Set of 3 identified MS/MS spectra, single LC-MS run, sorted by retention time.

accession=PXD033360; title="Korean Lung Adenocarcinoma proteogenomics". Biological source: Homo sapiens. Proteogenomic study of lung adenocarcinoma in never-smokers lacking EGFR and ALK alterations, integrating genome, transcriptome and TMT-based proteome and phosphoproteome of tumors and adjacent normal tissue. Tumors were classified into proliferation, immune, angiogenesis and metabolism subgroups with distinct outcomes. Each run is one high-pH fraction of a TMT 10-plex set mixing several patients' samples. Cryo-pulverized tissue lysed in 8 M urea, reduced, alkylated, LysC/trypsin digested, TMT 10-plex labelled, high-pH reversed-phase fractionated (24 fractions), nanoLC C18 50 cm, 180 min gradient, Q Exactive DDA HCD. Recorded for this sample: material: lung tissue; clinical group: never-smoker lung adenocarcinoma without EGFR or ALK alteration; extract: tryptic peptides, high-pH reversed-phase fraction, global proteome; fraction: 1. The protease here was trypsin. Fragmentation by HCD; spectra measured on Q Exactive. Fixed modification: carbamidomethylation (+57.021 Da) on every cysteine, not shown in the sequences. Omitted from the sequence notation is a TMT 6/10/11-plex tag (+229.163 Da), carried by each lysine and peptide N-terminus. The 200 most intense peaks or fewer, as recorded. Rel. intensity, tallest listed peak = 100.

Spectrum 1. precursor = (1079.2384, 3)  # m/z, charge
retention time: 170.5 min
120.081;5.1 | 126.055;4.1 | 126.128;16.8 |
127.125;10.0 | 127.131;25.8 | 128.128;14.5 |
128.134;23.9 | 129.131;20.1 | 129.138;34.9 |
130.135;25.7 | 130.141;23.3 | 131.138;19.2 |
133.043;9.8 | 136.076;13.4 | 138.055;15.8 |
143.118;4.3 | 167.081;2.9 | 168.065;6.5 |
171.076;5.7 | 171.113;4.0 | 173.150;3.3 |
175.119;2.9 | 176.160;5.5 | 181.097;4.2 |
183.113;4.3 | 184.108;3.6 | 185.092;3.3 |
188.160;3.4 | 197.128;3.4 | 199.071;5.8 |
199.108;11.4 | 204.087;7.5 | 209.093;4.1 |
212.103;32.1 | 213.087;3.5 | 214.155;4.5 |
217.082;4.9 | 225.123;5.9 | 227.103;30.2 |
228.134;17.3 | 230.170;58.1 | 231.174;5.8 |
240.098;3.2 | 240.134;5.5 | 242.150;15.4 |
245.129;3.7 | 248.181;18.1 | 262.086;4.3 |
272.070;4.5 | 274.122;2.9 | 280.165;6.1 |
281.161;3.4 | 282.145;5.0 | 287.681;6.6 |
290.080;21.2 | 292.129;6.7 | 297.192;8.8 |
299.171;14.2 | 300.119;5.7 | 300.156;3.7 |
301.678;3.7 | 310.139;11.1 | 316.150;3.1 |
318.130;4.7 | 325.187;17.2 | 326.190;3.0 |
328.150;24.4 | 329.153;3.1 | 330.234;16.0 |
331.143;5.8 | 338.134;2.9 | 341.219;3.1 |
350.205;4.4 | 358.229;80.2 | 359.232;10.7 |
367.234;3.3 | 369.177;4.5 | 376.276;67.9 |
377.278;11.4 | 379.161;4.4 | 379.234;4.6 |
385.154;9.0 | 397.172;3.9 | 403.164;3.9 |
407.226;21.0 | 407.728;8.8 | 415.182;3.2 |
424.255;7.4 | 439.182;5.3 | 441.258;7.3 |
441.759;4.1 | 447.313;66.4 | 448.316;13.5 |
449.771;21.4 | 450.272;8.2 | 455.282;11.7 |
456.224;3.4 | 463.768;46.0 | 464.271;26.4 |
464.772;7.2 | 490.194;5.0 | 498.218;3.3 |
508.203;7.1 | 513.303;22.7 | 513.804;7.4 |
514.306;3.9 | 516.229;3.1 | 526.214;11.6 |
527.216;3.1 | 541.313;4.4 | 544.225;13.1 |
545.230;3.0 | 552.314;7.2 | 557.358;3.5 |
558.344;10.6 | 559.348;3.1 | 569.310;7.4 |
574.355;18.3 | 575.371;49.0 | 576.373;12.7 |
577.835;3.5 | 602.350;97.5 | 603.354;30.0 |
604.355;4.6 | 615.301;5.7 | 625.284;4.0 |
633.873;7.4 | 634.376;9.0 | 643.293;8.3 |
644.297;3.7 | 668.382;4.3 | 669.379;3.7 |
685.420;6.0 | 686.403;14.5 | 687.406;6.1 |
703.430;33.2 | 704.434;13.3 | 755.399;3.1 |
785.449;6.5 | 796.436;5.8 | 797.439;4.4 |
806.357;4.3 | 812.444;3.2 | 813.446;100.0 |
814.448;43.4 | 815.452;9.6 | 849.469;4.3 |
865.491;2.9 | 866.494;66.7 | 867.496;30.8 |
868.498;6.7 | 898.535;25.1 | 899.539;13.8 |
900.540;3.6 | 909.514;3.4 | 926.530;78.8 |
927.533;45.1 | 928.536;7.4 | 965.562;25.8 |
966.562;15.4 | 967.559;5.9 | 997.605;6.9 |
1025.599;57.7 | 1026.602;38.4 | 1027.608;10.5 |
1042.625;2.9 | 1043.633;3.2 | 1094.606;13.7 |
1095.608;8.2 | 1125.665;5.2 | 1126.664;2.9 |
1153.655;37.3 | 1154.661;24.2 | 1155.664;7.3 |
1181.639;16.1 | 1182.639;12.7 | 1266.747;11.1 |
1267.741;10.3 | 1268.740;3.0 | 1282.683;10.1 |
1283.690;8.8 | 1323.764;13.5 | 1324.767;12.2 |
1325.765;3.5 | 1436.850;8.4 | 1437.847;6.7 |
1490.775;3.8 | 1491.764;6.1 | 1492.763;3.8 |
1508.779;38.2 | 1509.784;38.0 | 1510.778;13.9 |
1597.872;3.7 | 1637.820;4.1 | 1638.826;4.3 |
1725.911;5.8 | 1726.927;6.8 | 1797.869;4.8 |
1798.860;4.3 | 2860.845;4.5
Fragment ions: 376.276 (y1+ +K) | 447.313 (y2+ +A) | 575.371 (y3+ +Q) | 703.430 (y4+ +Q) | 866.494 (y5+ +Y) | 965.562 (y6+ +V) | 1094.606 (y7+ +E) | 1181.639 (y8+ +S) | 1282.683 (y9+ +T) | 1508.779 (y11+ +PE) | 1637.820 (y12+ +E) | 1797.869 (y13+ +C) | 358.229 (b1+ +Q) | 455.282 (b2+ +P) | 602.350 (b3+ +F) | 813.446 (b5+ +PN) | 926.530 (b6+ +I) | 1025.599 (b7+ +V) | 1153.655 (b8+ +Q) | 1266.747 (b9+ +L) | 1323.764 (b10+ +G) | 1436.850 (b11+ +L) | 1725.911 (b13+ +CE) | 557.358 (y3-H2O+) | 558.344 (y3-NH3+) | 685.420 (y4-H2O+) | 686.403 (y4-NH3+) | 849.469 (y5-NH3+) | 1490.775 (y11-H2O+) | 1491.764 (y11-NH3+) | 330.234 (a1+) | 574.355 (a3+) | 785.449 (a5+) | 898.535 (a6+) | 997.605 (a7+) | 1125.665 (a8+) | 143.118 (int LG-CO) | 171.113 (int LG) | 184.108 (int PN-CO) | 199.071 (int SE-H2O) | 199.108 (int EP-CO) | 209.093 (int EP-H2O) | 212.103 (int PN) | 214.155 (int QL-CO) | 217.082 (int SE) | 227.103 (int EP) | 228.134 (int NI) | 242.150 (int QL) | 245.129 (int PF) | 262.086 (int CE-CO) | 272.070 (int CE-H2O) | 274.122 (int LC) | 290.080 (int CE) | 292.129 (int YQ) | 299.171 (int QLG) | 300.119 (int ETS-H2O) | 310.139 (int PET-H2O) | 316.150 (int SEV) | 318.130 (int ETS) | 325.187 (int PNI) | 328.150 (int PET) | 331.143 (int GLC) | 341.219 (int IVQ) | 385.154 (int LCE-H2O) | 403.164 (int LCE) | 415.182 (int PETS) | 424.255 (int PNIV) | 456.224 (int PFPN) | 544.225 (int PETSE) | 552.314 (int PNIVQ) | 569.310 (int PFPNI) | 643.293 (int PETSEV) | 668.382 (int PFPNIV) | 120.081 (imm(F)) | 133.043 (imm(C(cam))) | 136.076 (imm(Y)) | 230.170 (cleaved tag) | 126.128 (reporter ion) | 127.125 (reporter ion) | 127.131 (reporter ion) | 128.128 (reporter ion) | 128.134 (reporter ion) | 129.131 (reporter ion) | 129.138 (reporter ion) | 130.135 (reporter ion) | 130.141 (reporter ion) | 131.138 (reporter ion) | 231.174 (cleaved tag M+1) | 326.190 (int PNI M+1) | 329.153 (int PET M+1) | 359.232 (b1+ M+1) | 377.278 (y1+ M+1) | 448.316 (y2+ M+1) | 545.230 (int PETSE M+1) | 559.348 (y3-NH3+ M+1) | 576.373 (y3+ M+1) | 603.354 (b3+ M+1) | 604.355 (b3+ M+2) | 644.297 (int PETSEV M+1) | 669.379 (int PFPNIV M+1) | 687.406 (y4-NH3+ M+1) | 704.434 (y4+ M+1) | 814.448 (b5+ M+1) | 815.452 (b5+ M+2) | 867.496 (y5+ M+1) | 868.498 (y5+ M+2) | 899.539 (a6+ M+1) | 900.540 (a6+ M+2) | 927.533 (b6+ M+1) | 928.536 (b6+ M+2) | 966.562 (y6+ M+1) | 967.559 (y6+ M+2) | 1026.602 (b7+ M+1) | 1027.608 (b7+ M+2) | 1095.608 (y7+ M+1) | 1126.664 (a8+ M+1) | 1154.661 (b8+ M+1) | 1155.664 (b8+ M+2) | 1182.639 (y8+ M+1) | 1267.741 (b9+ M+1) | 1268.740 (b9+ M+2) | 1283.690 (y9+ M+1) | 1324.767 (b10+ M+1) | 1325.765 (b10+ M+2) | 1437.847 (b11+ M+1) | 1492.763 (y11-NH3+ M+1) | 1509.784 (y11+ M+1) | 1510.778 (y11+ M+2) | 1638.826 (y12+ M+1) | 1726.927 (b13+ M+1) | 1798.860 (y13+ M+1)
Possible peptides:
- QPFPNIVQLGLCEPETSEVYQQAK at M+2 (confidence 99%)
Calculated monoisotopic mass: 3232.6844 Da
Intensity explained: 82%
Bonds covered: 21 of 23
Taxon: Homo sapiens
Measured neutral mass: 3234.693 Da (M+2 peak)

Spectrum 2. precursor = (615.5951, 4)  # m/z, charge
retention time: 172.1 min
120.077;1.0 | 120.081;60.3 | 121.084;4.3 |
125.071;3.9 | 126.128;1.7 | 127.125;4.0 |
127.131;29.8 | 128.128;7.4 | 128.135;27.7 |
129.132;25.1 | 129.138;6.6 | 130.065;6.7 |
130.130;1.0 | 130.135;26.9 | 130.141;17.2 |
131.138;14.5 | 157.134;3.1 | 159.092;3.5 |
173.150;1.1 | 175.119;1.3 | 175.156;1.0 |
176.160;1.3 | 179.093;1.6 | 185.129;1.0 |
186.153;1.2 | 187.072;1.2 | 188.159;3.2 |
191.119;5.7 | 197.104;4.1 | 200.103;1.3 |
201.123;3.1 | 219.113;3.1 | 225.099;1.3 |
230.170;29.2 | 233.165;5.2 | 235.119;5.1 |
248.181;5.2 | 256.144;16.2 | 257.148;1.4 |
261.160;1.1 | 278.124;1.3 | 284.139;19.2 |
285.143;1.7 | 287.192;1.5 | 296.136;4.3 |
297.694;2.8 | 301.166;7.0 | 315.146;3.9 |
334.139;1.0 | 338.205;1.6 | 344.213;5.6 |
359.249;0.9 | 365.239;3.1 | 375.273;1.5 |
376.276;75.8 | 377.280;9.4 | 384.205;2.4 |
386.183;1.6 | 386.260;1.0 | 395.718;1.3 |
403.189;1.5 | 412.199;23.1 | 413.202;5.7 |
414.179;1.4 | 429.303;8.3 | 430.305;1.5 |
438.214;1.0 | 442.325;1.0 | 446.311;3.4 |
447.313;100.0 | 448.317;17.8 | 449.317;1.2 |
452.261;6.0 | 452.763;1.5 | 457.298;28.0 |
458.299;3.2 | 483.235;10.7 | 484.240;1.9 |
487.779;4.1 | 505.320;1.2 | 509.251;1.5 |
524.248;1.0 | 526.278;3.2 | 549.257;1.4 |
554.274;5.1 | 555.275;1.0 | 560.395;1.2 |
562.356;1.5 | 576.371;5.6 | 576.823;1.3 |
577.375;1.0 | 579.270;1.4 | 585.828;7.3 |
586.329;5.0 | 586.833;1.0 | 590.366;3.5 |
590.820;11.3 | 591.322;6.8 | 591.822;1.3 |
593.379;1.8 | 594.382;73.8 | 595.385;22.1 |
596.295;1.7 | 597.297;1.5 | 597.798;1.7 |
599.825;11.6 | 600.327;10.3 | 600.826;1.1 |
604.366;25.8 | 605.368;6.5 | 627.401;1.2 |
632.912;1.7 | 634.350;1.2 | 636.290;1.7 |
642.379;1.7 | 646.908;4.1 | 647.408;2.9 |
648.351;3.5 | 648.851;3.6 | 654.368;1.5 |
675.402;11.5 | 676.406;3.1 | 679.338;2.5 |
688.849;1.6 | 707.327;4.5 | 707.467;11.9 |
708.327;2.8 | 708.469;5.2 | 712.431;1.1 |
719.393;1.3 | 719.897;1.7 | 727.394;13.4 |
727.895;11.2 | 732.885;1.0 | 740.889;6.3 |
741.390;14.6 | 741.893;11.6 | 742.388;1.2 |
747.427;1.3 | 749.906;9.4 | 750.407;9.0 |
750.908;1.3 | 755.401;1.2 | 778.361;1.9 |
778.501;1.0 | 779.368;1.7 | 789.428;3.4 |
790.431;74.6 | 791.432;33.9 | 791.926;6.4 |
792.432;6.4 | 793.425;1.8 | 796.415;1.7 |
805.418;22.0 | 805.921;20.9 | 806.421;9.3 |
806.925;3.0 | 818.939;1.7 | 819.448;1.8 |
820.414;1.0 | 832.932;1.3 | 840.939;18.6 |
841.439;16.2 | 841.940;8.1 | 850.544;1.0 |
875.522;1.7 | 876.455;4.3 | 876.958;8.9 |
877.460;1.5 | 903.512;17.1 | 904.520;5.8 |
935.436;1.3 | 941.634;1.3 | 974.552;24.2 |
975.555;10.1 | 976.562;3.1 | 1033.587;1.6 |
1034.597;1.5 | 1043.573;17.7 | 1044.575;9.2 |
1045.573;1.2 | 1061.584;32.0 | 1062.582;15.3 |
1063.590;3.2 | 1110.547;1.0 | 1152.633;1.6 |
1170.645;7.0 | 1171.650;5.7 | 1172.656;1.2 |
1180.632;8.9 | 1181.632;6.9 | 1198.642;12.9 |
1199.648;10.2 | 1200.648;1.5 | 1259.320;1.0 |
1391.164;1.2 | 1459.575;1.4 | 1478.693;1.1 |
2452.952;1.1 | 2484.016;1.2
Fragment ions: 376.276 (y1+ +K) | 447.313 (y2+ +A) | 594.382 (y3+ +F) | 297.694 (y3++) | 707.467 (y4+ +I) | 778.501 (y5+ +A) | 287.192 (b1+ +G) | 344.213 (b2+ +G) | 457.298 (b3+ +L) | 604.366 (b4+ +F) | 675.402 (b5+ +A) | 790.431 (b6+ +D) | 903.512 (b7+ +I) | 974.552 (b8+ +A) | 1061.584 (b9+ +S) | 1198.642 (b10+ +H) | 599.825 (b10++) | 648.351 (b11++ +P) | 741.390 (b12++ +W) | 805.418 (b13++ +Q) | 840.939 (b14++ +A) | 876.455 (b15++ +A) | 359.249 (y1-NH3+) | 576.371 (y3-H2O+) | 1043.573 (b9-H2O+) | 1180.632 (b10-H2O+) | 590.820 (b10-H2O++) | 796.415 (b13-H2O++) | 429.303 (a3+) | 647.408 (a5+) | 875.522 (a7+) | 1033.587 (a9+) | 1170.645 (a10+) | 157.134 (int IA-CO) | 185.129 (int IA) | 187.072 (int AD) | 191.119 (int FA-CO) | 197.104 (int SH-CO) | 200.103 (int QA) | 219.113 (int FA) | 225.099 (int SH) | 233.165 (int LF-CO) | 235.119 (int HP) | 256.144 (int PW-CO) | 261.160 (int LF) | 278.124 (int ASH-H2O) | 284.139 (int PW) | 296.136 (int ASH) | 315.146 (int WQ) | 334.139 (int FAD) | 386.183 (int WQA) | 412.199 (int PWQ) | 483.235 (int PWQA) | 549.257 (int HPWQ) | 554.274 (int PWQAA) | 120.081 (imm(F)) | 159.092 (imm(W)) | 230.170 (cleaved tag) | 126.128 (reporter ion) | 127.125 (reporter ion) | 127.131 (reporter ion) | 128.128 (reporter ion) | 128.135 (reporter ion) | 129.132 (reporter ion) | 129.138 (reporter ion) | 130.130 (reporter ion) | 130.135 (reporter ion) | 130.141 (reporter ion) | 131.138 (reporter ion) | 121.084 (imm(F) M+1) | 257.148 (int PW-CO M+1) | 285.143 (int PW M+1) | 377.280 (y1+ M+1) | 413.202 (int PWQ M+1) | 430.305 (a3+ M+1) | 448.317 (y2+ M+1) | 449.317 (y2+ M+2) | 458.299 (b3+ M+1) | 484.240 (int PWQA M+1) | 555.275 (int PWQAA M+1) | 577.375 (y3-H2O+ M+1) | 591.322 (b10-H2O++ M+1) | 591.822 (b10-H2O++ M+2) | 595.385 (y3+ M+1) | 600.327 (b10++ M+1) | 600.826 (b10++ M+2) | 605.368 (b4+ M+1) | 648.851 (b11++ M+1) | 676.406 (b5+ M+1) | 708.469 (y4+ M+1) | 741.893 (b12++ M+1) | 742.388 (b12++ M+2) | 791.432 (b6+ M+1) | 792.432 (b6+ M+2) | 805.921 (b13++ M+1) | 806.421 (b13++ M+2) | 806.925 (b13++ M+3) | 841.439 (b14++ M+1) | 841.940 (b14++ M+2) | 876.958 (b15++ M+1) | 877.460 (b15++ M+2) | 904.520 (b7+ M+1) | 975.555 (b8+ M+1) | 976.562 (b8+ M+2) | 1034.597 (a9+ M+1) | 1044.575 (b9-H2O+ M+1) | 1045.573 (b9-H2O+ M+2) | 1062.582 (b9+ M+1) | 1063.590 (b9+ M+2) | 1171.650 (a10+ M+1) | 1172.656 (a10+ M+2) | 1181.632 (b10-H2O+ M+1) | 1199.648 (b10+ M+1) | 1200.648 (b10+ M+2)
Possible peptides:
- GGLFADIASHPWQAAIFAK at M+1 (confidence 99%)
Calculated monoisotopic mass: 2457.3574 Da
Intensity explained: 86%
Bonds covered: 18 of 18
Taxon: Homo sapiens
Measured neutral mass: 2458.351 Da (M+1 peak)

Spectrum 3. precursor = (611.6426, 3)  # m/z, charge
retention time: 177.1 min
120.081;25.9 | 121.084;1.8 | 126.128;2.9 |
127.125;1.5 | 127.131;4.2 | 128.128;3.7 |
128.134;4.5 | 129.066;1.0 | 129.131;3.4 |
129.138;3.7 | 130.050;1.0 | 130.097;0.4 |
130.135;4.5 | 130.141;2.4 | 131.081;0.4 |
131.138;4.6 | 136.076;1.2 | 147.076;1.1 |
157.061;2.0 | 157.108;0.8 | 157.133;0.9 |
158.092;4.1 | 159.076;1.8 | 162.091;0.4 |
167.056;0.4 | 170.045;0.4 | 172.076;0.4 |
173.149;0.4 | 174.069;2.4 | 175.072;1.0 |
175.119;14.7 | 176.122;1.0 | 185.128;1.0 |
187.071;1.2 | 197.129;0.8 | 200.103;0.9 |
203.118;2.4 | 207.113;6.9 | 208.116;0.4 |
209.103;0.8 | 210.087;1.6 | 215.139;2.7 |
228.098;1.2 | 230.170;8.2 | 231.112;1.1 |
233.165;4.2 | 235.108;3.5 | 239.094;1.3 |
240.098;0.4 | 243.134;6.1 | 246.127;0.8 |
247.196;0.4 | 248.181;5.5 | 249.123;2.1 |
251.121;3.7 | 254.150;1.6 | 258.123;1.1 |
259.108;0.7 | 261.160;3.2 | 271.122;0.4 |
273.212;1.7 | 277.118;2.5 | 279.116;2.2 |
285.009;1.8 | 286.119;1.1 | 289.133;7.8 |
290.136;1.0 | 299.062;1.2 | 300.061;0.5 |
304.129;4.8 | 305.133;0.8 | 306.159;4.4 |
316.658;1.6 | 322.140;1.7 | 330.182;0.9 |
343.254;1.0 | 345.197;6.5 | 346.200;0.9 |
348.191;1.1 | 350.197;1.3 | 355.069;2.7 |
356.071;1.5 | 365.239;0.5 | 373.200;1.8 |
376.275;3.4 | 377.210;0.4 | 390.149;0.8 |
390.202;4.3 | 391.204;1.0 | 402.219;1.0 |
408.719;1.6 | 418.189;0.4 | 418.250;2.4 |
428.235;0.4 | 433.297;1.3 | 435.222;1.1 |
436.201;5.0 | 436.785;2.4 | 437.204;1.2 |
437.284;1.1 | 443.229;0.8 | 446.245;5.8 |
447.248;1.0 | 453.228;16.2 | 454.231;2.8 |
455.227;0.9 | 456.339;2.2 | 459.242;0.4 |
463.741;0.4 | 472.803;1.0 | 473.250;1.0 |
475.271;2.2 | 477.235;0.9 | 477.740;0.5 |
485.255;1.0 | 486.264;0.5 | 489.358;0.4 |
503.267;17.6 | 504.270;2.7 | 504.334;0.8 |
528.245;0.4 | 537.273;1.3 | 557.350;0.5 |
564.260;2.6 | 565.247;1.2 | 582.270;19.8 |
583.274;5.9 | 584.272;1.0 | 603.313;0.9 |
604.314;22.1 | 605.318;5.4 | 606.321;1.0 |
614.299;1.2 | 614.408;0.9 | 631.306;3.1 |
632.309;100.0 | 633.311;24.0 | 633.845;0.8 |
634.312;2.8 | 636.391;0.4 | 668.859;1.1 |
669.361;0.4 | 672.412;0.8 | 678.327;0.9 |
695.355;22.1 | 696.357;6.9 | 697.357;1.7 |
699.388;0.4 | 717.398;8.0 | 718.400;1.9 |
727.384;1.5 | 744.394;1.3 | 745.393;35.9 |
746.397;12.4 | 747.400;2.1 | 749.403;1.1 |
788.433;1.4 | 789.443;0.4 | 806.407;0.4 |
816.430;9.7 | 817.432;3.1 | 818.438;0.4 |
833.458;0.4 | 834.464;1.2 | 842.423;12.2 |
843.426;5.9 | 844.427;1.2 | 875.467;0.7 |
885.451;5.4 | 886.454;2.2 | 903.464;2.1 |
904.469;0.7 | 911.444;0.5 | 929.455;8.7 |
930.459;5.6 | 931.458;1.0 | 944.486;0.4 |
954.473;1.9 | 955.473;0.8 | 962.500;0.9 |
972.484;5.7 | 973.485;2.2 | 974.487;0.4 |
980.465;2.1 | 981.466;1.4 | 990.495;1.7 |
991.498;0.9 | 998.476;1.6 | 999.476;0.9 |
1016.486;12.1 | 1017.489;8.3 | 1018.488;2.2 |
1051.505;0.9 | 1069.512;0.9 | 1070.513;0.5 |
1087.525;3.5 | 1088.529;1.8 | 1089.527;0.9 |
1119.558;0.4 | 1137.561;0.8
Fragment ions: 175.119 (y1+ +R) | 306.159 (y2+ +M) | 453.228 (y3+ +F) | 582.270 (y4+ +E) | 695.355 (y5+ +L) | 842.423 (y6+ +F) | 929.455 (y7+ +S) | 1016.486 (y8+ +S) | 1087.525 (y9+ +A) | 345.197 (b1+ +D) | 446.245 (b2+ +T) | 503.267 (b3+ +G) | 632.309 (b4+ +E) | 745.393 (b5+ +L) | 816.430 (b6+ +A) | 903.464 (b7+ +S) | 990.495 (b8+ +S) | 1137.561 (b9+ +F) | 157.108 (y1-H2O+) | 158.092 (y1-NH3+) | 289.133 (y2-NH3+) | 436.201 (y3-NH3+) | 564.260 (y4-H2O+) | 565.247 (y4-NH3+) | 678.327 (y5-NH3+) | 911.444 (y7-H2O+) | 998.476 (y8-H2O+) | 1069.512 (y9-H2O+) | 428.235 (b2-H2O+) | 485.255 (b3-H2O+) | 614.299 (b4-H2O+) | 727.384 (b5-H2O+) | 885.451 (b7-H2O+) | 972.484 (b8-H2O+) | 1119.558 (b9-H2O+) | 418.250 (a2+) | 475.271 (a3+) | 604.314 (a4+) | 717.398 (a5+) | 788.433 (a6+) | 875.467 (a7+) | 962.500 (a8+) | 131.081 (int TG-CO) | 147.076 (int SS-CO) | 157.061 (int SS-H2O) | 157.133 (int LA-CO) | 159.076 (int TG) | 175.072 (int SS) | 185.128 (int LA) | 187.071 (int GE) | 207.113 (int SF-CO) | 215.139 (int EL-CO) | 233.165 (int FL-CO) | 235.108 (int SF) | 243.134 (int EL) | 249.123 (int EF-CO) | 251.121 (int FM-CO) | 259.108 (int EF-H2O) | 261.160 (int FL) | 277.118 (int EF) | 279.116 (int FM) | 304.129 (int SSF-H2O) | 322.140 (int SSF) | 330.182 (int SFL-H2O) | 348.191 (int SFL) | 390.202 (int FLE) | 435.222 (int SSFL) | 477.235 (int SFLE) | 537.273 (int FLEF) | 120.081 (imm(F)) | 230.170 (cleaved tag) | 126.128 (reporter ion) | 127.125 (reporter ion) | 127.131 (reporter ion) | 128.128 (reporter ion) | 128.134 (reporter ion) | 129.131 (reporter ion) | 129.138 (reporter ion) | 130.135 (reporter ion) | 130.141 (reporter ion) | 131.138 (reporter ion) | 121.084 (imm(F) M+1) | 176.122 (y1+ M+1) | 208.116 (int SF-CO M+1) | 290.136 (y2-NH3+ M+1) | 305.133 (int SSF-H2O M+1) | 346.200 (b1+ M+1) | 391.204 (int FLE M+1) | 437.204 (y3-NH3+ M+1) | 447.248 (b2+ M+1) | 454.231 (y3+ M+1) | 504.270 (b3+ M+1) | 583.274 (y4+ M+1) | 584.272 (y4+ M+2) | 605.318 (a4+ M+1) | 606.321 (a4+ M+2) | 633.311 (b4+ M+1) | 634.312 (b4+ M+2) | 696.357 (y5+ M+1) | 697.357 (y5+ M+2) | 718.400 (a5+ M+1) | 746.397 (b5+ M+1) | 747.400 (b5+ M+2) | 789.443 (a6+ M+1) | 817.432 (b6+ M+1) | 818.438 (b6+ M+2) | 843.426 (y6+ M+1) | 844.427 (y6+ M+2) | 886.454 (b7-H2O+ M+1) | 904.469 (b7+ M+1) | 930.459 (y7+ M+1) | 931.458 (y7+ M+2) | 973.485 (b8-H2O+ M+1) | 974.487 (b8-H2O+ M+2) | 991.498 (b8+ M+1) | 999.476 (y8-H2O+ M+1) | 1017.489 (y8+ M+1) | 1018.488 (y8+ M+2) | 1070.513 (y9-H2O+ M+1) | 1088.529 (y9+ M+1) | 1089.527 (y9+ M+2)
Possible peptides:
- DTGELASSFLEFMR at M+1 (confidence 99%)
Calculated monoisotopic mass: 1830.9025 Da
Intensity explained: 88%
Bonds covered: 13 of 13
Taxon: Homo sapiens
Measured neutral mass: 1831.906 Da (M+1 peak)